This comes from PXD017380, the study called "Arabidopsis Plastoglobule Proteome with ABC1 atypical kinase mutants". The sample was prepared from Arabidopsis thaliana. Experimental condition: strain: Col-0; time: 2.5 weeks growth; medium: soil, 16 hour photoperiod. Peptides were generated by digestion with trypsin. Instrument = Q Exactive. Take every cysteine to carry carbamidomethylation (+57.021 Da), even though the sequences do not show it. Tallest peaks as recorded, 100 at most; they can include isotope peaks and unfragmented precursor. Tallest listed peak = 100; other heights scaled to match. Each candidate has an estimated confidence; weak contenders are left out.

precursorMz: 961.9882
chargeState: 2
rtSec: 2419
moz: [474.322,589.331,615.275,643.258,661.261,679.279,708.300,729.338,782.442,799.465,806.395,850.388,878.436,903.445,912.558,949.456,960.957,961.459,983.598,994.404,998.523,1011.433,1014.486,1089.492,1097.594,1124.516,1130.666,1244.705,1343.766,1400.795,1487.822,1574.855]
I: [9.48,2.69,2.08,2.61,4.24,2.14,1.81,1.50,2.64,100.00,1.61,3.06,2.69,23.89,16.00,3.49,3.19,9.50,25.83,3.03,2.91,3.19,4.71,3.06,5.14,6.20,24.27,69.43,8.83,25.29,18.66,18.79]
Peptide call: GSGM[Oxidation]SSGVNFAIPIDTVVR (0.99)
Molecular formula: C82H135N23O28S | Order taken from the database: G1-M4, P13-I14, D15-R19
Matched peaks:
| m/z | ion |
|---|---|
| 589.33 | y5 |
| 799.47 | y7 |
| 912.56 | y8 |
| 983.60 | y9 |
| 1130.67 | y10 |
| 1244.71 | y11 |
| 1343.77 | y12 |
| 1400.80 | y13 |
| 1487.82 | y14 |
| 1574.86 | y15 |
| 679.28 | b8 |
| 1011.43 | b11 |
| 1124.52 | b12 |
| 782.44 | y7-NH3 |
| 615.28 | b8-CH4SO |
| 661.26 | b8-H2O |
| 994.40 | b11-NH3 |